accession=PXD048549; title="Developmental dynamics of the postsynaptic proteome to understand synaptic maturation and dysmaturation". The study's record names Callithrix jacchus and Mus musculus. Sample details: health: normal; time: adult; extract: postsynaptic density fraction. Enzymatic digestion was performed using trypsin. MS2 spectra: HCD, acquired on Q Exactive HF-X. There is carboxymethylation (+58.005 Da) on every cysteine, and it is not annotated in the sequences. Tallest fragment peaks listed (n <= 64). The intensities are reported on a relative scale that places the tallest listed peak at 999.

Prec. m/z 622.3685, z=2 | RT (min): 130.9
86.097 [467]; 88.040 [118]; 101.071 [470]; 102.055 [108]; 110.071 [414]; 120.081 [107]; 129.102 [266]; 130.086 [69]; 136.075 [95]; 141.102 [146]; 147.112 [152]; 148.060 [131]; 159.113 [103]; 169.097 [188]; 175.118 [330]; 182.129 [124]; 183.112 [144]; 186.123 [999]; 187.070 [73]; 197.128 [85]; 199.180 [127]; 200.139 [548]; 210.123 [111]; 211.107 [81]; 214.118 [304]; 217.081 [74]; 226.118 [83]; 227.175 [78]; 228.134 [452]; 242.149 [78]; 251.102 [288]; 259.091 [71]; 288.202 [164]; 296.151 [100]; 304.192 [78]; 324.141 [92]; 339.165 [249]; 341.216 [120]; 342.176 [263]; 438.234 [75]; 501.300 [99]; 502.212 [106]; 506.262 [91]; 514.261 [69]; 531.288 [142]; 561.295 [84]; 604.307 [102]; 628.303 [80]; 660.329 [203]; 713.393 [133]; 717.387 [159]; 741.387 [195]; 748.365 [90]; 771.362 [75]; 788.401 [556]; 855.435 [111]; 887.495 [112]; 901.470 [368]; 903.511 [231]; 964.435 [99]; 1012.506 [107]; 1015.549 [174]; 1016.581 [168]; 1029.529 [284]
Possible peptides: {"NLITTVTPEKK": 0.60, "none of these": 0.40}
Peak labels:
Imm-L/I 86.10
Imm-E 102.06
y1-H2O 129.10
y1-NH3 130.09
y1 147.11
a2 200.14
b2-H2O 210.12
b2-NH3 211.11
b2 228.13
b3 341.22
y4 501.30
y8 903.51